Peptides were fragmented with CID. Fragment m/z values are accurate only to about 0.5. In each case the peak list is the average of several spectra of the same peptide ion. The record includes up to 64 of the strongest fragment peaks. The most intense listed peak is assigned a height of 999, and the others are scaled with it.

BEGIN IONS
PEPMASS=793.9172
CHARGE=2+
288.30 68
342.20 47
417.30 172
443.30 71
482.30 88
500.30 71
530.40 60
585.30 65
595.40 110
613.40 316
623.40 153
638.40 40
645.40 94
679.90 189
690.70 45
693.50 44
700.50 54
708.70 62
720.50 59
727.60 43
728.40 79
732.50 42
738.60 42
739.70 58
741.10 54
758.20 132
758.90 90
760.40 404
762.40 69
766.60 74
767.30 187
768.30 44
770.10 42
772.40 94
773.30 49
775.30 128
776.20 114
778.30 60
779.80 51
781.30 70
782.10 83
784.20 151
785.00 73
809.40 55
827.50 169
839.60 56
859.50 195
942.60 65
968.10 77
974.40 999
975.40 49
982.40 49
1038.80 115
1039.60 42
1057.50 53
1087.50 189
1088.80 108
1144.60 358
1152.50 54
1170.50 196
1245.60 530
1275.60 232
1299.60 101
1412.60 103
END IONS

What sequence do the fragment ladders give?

Precursor record: m/z 793.9172 | charge 2+ | neutral mass 1585.820 Da.

y ions in order from the C-terminus, measured from water plus a proton (19.018):
y2 288.30: +269.28 = a gap that could be L/I + R
y3 417.30: +129.00 = E
y4 530.40: +113.10 = L/I
y5 645.40: +115.00 = D
y6 760.40: +115.00 = D
y7 859.50: +99.10 = V
y8 974.40: +114.90 = D
y9 1087.50: +113.10 = L/I
y10 1144.60: +57.10 = G
y11 1245.60: +101.00 = T
The gap from the last y ion to the whole peptide (MH+) is 341.23, which corresponds to a gap that this step does not resolve

b series, read from the N-terminus, beginning at a proton (1.007):
b? 342.20: +341.19 = a gap that this step does not resolve
b? 443.30: +101.10 = T
b? 500.30: +57.00 = G
b? 613.40: +113.10 = L/I
b? 728.40: +115.00 = D
b? 827.50: +99.10 = V
b? 942.60: +115.10 = D
b? 1057.50: +114.90 = D
b? 1170.50: +113.00 = L/I
b? 1299.60: +129.10 = E
b? 1412.60: +113.00 = L/I
What is left from the last b ion to MH+ less water: 156.22 = R

Reading, N- to C-terminus: [341.19 Da]TGLDVDDLELR (unresolved stretches are given as masses). L = Leu or Ile.

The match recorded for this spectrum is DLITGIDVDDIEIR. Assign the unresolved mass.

- DLI: calculated 341.195, observed 341.19
Total: 1585.820 Da calculated, 1585.820 Da from the precursor.

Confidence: 99%
Peak annotations:
288.30,y2 +IR
417.30,y3 +E
530.40,y4 +I
645.40,y5 +D
760.40,y6 +D
859.50,y7 +V
974.40,y8 +D
1087.50,y9 +I
1144.60,y10 +G
1245.60,y11 +T
623.40,y11++
679.90,y12++ +I
342.20,b3 +DLI
443.30,b4 +T
500.30,b5 +G
613.40,b6 +I
728.40,b7 +D
827.50,b8 +V
942.60,b9 +D
1057.50,b10 +D
1170.50,b11 +I
1299.60,b12 +E
1412.60,b13 +I
482.30,b5-H2O
595.40,b6-H2O
809.40,b8-H2O
1152.50,b11-H2O
585.30,a6
700.50,a7
975.40,y8 iso1